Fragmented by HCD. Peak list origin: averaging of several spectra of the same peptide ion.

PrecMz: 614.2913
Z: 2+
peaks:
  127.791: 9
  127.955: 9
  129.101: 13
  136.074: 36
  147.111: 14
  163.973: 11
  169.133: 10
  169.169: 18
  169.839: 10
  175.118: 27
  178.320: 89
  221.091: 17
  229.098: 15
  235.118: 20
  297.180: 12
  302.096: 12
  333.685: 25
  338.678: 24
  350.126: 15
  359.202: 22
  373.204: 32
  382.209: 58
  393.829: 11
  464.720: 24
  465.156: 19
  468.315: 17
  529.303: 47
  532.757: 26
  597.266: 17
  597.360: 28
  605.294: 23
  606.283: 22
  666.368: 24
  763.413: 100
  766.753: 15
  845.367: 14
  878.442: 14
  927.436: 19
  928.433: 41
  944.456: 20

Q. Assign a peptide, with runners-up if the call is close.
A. YGEDPHGLSPR (0.99)

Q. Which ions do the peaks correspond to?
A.
  763.413 y7
  382.209 y7^2
  529.303 y5
  136.074 immonium Y
  373.204 y7-H2O^2
  175.118 y1
  532.757 y10^2
  333.685 y6^2
  666.368 y6
  359.202 y3
  235.118 internal PH
  465.156 b4
  221.091 b2
  350.126 b3
  878.442 y8
  302.096 internal GED